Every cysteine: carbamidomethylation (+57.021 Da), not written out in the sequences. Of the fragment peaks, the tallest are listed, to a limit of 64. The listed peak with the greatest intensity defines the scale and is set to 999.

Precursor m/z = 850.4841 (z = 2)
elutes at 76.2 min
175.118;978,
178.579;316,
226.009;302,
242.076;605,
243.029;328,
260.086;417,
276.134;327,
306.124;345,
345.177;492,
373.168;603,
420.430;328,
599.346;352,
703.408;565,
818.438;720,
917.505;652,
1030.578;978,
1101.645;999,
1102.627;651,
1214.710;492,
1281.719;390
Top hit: DSGLLLAIVDTVTLNR (99%)
Modifications: none | Theoretical neutral mass: 1698.9516 Da | Mass error: +1.2 ppm | Precursor neutral mass: 1698.954 Da
Marked peaks:
175.118: y(1)
242.076: b(3)-H2O
260.086: b(3)
345.177: a(4)
373.168: b(4)
599.346: b(6)
703.408: y(6)
818.438: y(7)
917.505: y(8)
1030.578: y(9)
1101.645: y(10)
1214.710: y(11)

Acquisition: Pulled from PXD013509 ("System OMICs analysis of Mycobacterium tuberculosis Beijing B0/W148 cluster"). Taxon: Mycobacterium tuberculosis. Conditions of this sample: material: cells; medium: Middlebrook 7H9 with OADC; extract: whole-cell lysate, in-gel trypsin digest. Proteolytic enzyme: trypsin. Measured on Q Exactive.